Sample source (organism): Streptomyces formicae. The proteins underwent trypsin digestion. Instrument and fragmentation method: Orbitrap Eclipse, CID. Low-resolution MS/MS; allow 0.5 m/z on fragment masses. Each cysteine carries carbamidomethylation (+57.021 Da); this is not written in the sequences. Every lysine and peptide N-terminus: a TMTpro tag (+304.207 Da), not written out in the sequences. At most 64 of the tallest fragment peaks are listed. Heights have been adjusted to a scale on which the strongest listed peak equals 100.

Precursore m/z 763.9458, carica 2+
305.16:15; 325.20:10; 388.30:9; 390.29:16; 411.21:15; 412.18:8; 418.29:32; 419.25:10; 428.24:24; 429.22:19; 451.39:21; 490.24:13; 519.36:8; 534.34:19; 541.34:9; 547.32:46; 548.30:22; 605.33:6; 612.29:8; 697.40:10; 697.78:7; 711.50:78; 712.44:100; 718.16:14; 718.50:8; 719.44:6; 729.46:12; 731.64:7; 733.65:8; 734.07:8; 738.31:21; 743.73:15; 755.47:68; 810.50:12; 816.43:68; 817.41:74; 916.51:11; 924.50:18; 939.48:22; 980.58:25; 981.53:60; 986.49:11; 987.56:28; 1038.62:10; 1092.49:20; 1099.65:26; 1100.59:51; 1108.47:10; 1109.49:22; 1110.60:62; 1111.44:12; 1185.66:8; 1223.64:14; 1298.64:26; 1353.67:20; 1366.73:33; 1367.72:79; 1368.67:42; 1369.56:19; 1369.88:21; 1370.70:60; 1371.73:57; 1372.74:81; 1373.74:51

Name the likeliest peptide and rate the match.
#1 LEGPDVALPGVR - 0.99

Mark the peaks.
a1 (390.29), y4-NH3 (411.21), b1 (418.29), b1 isotope (419.25), y4 (428.24), a2 (519.36), y5 (541.34), b2 (547.32), b2 isotope (548.30), y6 (612.29), y7 (711.50), b5 (816.43), y10 (980.58), b7 (986.49), b8 (1099.65), y11 (1109.49)

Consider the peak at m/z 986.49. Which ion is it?
That's b7 at m/z 986.49, in other words the first 7 residues (LEGPDVA), charge 1+.

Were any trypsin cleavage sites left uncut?
No missed cleavages.